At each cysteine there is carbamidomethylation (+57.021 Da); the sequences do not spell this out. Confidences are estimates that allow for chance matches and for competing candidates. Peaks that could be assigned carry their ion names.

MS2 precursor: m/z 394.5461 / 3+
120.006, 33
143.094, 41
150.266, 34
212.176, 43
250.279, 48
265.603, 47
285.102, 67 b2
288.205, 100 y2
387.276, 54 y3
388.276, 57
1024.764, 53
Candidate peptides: {"M[Oxidation]HWPNIVLR": "high"}
Mods: oxidation on M1
Elemental formula: C54H84N16O12S
Intensity explained: 38%
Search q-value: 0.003
Protein match: T4-like virus tail tube protein gp19 (FEAC_09160, A0A0D8FWA7)
Protein positions: 60-68
Protein's organism: Ferrimicrobium acidiphilum

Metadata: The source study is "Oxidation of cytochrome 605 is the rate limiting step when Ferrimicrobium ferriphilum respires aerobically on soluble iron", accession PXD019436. Sample species: Ferrimicrobium acidiphilum DSM 19497. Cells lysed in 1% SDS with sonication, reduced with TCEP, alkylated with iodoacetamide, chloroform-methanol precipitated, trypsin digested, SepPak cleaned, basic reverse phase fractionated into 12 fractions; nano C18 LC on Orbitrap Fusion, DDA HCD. Conditions of this sample: strain: DSM 19497; material: cells. The peptides come from proteins digested with trypsin. Precursors were fragmented using HCD; instrument: Orbitrap Fusion.